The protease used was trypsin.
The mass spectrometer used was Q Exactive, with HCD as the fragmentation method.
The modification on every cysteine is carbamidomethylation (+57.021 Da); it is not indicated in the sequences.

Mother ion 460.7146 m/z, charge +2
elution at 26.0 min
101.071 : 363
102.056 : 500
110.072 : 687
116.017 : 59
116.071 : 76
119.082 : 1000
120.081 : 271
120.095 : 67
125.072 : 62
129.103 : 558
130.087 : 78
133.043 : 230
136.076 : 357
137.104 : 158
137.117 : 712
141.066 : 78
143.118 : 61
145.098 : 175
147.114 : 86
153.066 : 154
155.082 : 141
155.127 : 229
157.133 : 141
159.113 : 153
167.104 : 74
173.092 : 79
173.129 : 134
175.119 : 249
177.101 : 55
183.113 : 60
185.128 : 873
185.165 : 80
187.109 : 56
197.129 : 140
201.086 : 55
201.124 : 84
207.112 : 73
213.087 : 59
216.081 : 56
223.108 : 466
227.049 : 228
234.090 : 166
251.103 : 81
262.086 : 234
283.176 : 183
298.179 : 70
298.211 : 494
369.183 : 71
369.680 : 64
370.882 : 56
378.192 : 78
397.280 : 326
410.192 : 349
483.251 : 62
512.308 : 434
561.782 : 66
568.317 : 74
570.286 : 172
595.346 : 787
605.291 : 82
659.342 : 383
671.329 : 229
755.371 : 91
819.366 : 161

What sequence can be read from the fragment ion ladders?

The precursor, m/z 460.7146 with charge state 2+, has neutral mass 919.415 Da.

y ions: C-terminus first, starting mass water plus a proton (19.018):
y1 185.128: +166.110 = R(+10.01)
y2 298.211: +113.083 = L/I
y3 397.280: +99.069 = V
y4 512.308: +115.028 = D
y5 659.342: +147.034 = M(+15.99)
y6 819.366: +160.024 = C(+57.02)
Last y ion to whole peptide (MH+): 101.06 = T

Matched to TCM(+15.99)DVLR(+10.01), 919.413 Da calc. Note that the steps do not separate L from I.

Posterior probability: 0.99
Peaks accounted for: 185.128 = y1, 298.211 = y2, 397.280 = y3, 512.308 = y4, 659.342 = y5, 819.366 = y6, 410.192 = y6++, 262.086 = b2, 595.346 = y5-CH4SO, 755.371 = y6-CH4SO, 378.192 = y6-CH4SO++, 234.090 = a2, 133.043 = Imm-C(cam)